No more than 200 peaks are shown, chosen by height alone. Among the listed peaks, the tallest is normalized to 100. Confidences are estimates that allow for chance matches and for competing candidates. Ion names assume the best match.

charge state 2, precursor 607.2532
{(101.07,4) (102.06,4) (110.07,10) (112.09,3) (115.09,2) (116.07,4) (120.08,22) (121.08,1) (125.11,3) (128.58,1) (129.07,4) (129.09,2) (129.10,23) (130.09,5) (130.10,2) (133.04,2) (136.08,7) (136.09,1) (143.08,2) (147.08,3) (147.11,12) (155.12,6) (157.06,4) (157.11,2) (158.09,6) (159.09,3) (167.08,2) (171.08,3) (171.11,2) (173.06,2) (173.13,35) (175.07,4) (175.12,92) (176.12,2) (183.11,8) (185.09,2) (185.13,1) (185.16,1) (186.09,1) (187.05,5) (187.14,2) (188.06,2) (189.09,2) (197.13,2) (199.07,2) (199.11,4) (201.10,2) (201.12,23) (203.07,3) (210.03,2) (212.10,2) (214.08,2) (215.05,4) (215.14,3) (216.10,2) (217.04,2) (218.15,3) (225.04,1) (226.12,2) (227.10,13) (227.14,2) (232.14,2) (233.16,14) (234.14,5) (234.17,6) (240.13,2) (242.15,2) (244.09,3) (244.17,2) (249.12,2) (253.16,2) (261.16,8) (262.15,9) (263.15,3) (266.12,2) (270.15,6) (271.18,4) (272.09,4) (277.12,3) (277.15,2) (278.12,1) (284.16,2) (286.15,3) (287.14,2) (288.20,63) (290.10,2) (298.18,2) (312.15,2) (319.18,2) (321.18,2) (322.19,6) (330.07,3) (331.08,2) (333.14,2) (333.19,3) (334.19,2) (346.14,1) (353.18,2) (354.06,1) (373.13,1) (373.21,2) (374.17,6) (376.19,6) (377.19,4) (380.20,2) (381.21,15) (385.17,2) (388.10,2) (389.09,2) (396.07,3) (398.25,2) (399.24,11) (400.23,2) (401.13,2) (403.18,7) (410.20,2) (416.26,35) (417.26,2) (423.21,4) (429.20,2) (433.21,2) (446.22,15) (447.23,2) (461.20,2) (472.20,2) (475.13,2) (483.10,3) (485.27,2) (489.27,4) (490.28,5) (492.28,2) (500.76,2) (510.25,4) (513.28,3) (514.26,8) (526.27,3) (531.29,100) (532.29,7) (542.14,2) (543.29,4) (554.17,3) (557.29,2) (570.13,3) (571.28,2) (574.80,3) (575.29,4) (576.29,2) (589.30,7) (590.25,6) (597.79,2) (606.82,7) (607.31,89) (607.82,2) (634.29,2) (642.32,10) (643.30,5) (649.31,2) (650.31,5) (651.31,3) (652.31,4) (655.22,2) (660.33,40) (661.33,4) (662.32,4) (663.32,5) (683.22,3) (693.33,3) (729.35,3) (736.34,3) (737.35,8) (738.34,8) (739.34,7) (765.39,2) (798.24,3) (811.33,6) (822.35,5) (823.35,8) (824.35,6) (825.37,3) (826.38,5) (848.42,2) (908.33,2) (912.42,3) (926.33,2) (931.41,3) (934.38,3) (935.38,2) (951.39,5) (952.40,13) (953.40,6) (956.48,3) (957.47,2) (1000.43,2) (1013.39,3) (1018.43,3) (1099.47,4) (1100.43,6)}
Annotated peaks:
m/z 175.12: y1
m/z 288.20: y2
m/z 416.26: y3
m/z 531.29: y4
m/z 660.33: y5
m/z 811.33: y6
m/z 1013.39: y8
m/z 1100.43: y9
m/z 201.12: b2
m/z 403.18: b4
m/z 554.17: b5
m/z 683.22: b6
m/z 798.24: b7
m/z 157.11: y1-H2O
m/z 158.09: y1-NH3
m/z 271.18: y2-NH3
m/z 398.25: y3-H2O
m/z 399.24: y3-NH3
m/z 513.28: y4-H2O
m/z 514.26: y4-NH3
m/z 642.32: y5-H2O
m/z 643.30: y5-NH3
m/z 908.33: y7-H2O
m/z 183.11: b2-H2O
m/z 270.15: b3-H2O
m/z 385.17: b4-H2O
m/z 173.13: a2
m/z 147.08: internal SS-CO
m/z 157.06: internal SS-H2O
m/z 175.07: internal SS
m/z 203.07: internal SD
m/z 216.10: internal DQ-CO
m/z 242.15: internal QI
m/z 244.09: internal DQ
m/z 272.09: internal SSD-H2O
m/z 290.10: internal SSD
m/z 354.06: internal SDC[+47.9847]
m/z 396.07: internal DC[+47.9847]E
m/z 483.10: internal SDC[+47.9847]E
m/z 101.07: immonium Q
m/z 102.06: immonium E
m/z 112.09: immonium R-NH3
m/z 176.12: y1 M+1
m/z 417.26: y3 M+1
m/z 532.29: y4 M+1
m/z 661.33: y5 M+1
Proposed peptide: LSSDC[+47.9847]EDQIR (probable, 90%)
Molecular formula: C45H76N14O23S
Species: Mus musculus

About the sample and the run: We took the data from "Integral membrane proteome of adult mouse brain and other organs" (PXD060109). Taxonomy: Mus musculus. Conditions of this sample: genotype: wild type; material: kidney; extract: integral membrane fraction (carbonate-extracted); time: adult. Digestion: trypsin.